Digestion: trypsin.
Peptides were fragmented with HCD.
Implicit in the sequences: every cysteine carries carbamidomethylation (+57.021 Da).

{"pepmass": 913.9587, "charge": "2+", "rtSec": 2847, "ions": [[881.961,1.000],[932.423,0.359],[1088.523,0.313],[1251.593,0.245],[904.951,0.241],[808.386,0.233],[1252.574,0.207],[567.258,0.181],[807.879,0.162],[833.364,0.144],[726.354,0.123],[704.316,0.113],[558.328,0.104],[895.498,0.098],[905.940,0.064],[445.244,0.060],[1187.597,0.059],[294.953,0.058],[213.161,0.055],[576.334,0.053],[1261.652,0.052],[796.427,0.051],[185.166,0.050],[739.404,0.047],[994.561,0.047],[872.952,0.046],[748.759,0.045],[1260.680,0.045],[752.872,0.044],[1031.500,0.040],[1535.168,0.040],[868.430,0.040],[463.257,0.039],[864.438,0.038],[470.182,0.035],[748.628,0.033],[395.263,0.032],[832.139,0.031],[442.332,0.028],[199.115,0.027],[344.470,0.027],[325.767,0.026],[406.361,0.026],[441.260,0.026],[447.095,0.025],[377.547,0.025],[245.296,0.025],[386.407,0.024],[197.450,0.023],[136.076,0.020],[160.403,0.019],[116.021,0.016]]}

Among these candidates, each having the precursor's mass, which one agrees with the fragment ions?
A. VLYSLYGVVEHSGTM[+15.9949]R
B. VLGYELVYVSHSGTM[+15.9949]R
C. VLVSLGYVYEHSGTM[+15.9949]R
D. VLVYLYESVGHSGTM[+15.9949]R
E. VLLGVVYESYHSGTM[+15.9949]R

Answer: A

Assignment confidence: very strong
Marked peaks: 136.076: immonium Y, 185.166: a2, 213.161: b2, 445.244: b4-H2O, 463.257: b4, 558.328: b5-H2O, 567.258: y5, 576.334: b5, 704.316: y6, 726.354: y13^2+, 739.404: b6, 796.427: b7, 807.879: y14^2+, 808.386: y14^2+ 13C, 833.364: y7, 864.438: y15^2+, 868.430: y8-CH4SO, 881.961: prec-CH4SO^2+, 895.498: b8, 904.951: prec-H2O^2+, 932.423: y8, 994.561: b9, 1031.500: y9, 1088.523: y10, 1251.593: y11, 1260.680: b11